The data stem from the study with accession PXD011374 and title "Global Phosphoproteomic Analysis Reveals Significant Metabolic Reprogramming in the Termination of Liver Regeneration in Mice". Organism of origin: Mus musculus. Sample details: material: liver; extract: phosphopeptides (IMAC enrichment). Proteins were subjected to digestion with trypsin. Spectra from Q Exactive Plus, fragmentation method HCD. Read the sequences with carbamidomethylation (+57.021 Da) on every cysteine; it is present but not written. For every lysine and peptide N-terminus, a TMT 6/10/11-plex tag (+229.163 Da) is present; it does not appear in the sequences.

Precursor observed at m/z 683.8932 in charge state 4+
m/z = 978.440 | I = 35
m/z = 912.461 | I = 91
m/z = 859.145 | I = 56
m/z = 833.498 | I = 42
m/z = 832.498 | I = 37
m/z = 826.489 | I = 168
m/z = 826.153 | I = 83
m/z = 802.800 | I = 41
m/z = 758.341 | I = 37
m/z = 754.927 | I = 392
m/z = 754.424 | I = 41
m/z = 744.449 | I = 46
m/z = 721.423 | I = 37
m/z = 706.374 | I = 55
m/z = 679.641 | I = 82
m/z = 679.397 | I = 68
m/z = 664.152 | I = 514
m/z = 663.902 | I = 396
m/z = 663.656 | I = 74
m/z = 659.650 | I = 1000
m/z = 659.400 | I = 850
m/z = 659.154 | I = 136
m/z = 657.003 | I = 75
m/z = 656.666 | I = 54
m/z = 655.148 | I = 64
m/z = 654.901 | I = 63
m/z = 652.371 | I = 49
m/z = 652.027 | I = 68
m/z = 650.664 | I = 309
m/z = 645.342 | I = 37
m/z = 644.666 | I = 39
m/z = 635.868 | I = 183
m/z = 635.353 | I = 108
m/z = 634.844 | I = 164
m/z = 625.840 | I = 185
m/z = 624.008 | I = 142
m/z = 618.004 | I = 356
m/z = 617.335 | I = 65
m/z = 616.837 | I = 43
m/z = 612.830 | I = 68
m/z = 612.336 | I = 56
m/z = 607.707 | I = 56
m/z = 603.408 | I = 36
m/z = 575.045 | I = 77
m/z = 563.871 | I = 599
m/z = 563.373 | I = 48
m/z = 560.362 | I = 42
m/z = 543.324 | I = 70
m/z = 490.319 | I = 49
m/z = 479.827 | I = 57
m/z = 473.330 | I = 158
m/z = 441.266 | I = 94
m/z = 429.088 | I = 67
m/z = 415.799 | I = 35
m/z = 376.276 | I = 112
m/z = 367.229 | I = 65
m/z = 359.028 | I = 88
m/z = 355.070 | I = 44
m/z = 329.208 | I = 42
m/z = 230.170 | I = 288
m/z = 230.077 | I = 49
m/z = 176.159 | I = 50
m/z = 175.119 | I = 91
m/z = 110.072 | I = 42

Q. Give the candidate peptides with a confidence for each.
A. HTETVDKGLS(+79.97)PAQKPK
Estimated probability: 98%

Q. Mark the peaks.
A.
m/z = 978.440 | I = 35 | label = ?
m/z = 912.461 | I = 91 | label = b6+
m/z = 859.145 | I = 56 | label = ?
m/z = 833.498 | I = 42 | label = ?
m/z = 832.498 | I = 37 | label = ?
m/z = 826.489 | I = 168 | label = ?
m/z = 826.153 | I = 83 | label = ?
m/z = 802.800 | I = 41 | label = ?
m/z = 758.341 | I = 37 | label = ?
m/z = 754.927 | I = 392 | label = b10-H3PO4++
m/z = 754.424 | I = 41 | label = ?
m/z = 744.449 | I = 46 | label = ?
m/z = 721.423 | I = 37 | label = ?
m/z = 706.374 | I = 55 | label = ?
m/z = 679.641 | I = 82 | label = p-NH3++++
m/z = 679.397 | I = 68 | label = p-H2O++++
m/z = 664.152 | I = 514 | label = ?
m/z = 663.902 | I = 396 | label = ?
m/z = 663.656 | I = 74 | label = ?
m/z = 659.650 | I = 1000 | label = p-H3PO4++++ iso1
m/z = 659.400 | I = 850 | label = p-H3PO4++++
m/z = 659.154 | I = 136 | label = ?
m/z = 657.003 | I = 75 | label = ?
m/z = 656.666 | I = 54 | label = ?
m/z = 655.148 | I = 64 | label = ?
m/z = 654.901 | I = 63 | label = ?
m/z = 652.371 | I = 49 | label = ?
m/z = 652.027 | I = 68 | label = ?
m/z = 650.664 | I = 309 | label = ?
m/z = 645.342 | I = 37 | label = ?
m/z = 644.666 | I = 39 | label = ?
m/z = 635.868 | I = 183 | label = ?
m/z = 635.353 | I = 108 | label = ?
m/z = 634.844 | I = 164 | label = ?
m/z = 625.840 | I = 185 | label = ?
m/z = 624.008 | I = 142 | label = ?
m/z = 618.004 | I = 356 | label = ?
m/z = 617.335 | I = 65 | label = ?
m/z = 616.837 | I = 43 | label = ?
m/z = 612.830 | I = 68 | label = ?
m/z = 612.336 | I = 56 | label = ?
m/z = 607.707 | I = 56 | label = y10+++
m/z = 603.408 | I = 36 | label = ?
m/z = 575.045 | I = 77 | label = ?
m/z = 563.871 | I = 599 | label = y6++
m/z = 563.373 | I = 48 | label = ?
m/z = 560.362 | I = 42 | label = ?
m/z = 543.324 | I = 70 | label = ?
m/z = 490.319 | I = 49 | label = ?
m/z = 479.827 | I = 57 | label = y4++
m/z = 473.330 | I = 158 | label = y2+
m/z = 441.266 | I = 94 | label = ?
m/z = 429.088 | I = 67 | label = ?
m/z = 415.799 | I = 35 | label = y3++
m/z = 376.276 | I = 112 | label = y1+
m/z = 367.229 | I = 65 | label = b1+
m/z = 359.028 | I = 88 | label = ?
m/z = 355.070 | I = 44 | label = ?
m/z = 329.208 | I = 42 | label = ?
m/z = 230.170 | I = 288 | label = intact tag
m/z = 230.077 | I = 49 | label = ?
m/z = 176.159 | I = 50 | label = ?
m/z = 175.119 | I = 91 | label = ?
m/z = 110.072 | I = 42 | label = Imm-H

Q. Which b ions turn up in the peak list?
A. b1 and b6.

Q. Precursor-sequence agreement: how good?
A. Theory gives m/z 683.8934; the error is then -0.3 ppm.

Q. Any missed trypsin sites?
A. No cut occurred after K7, so the count is 1.

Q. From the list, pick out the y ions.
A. y1, y2, y3, y4, y6 and y10.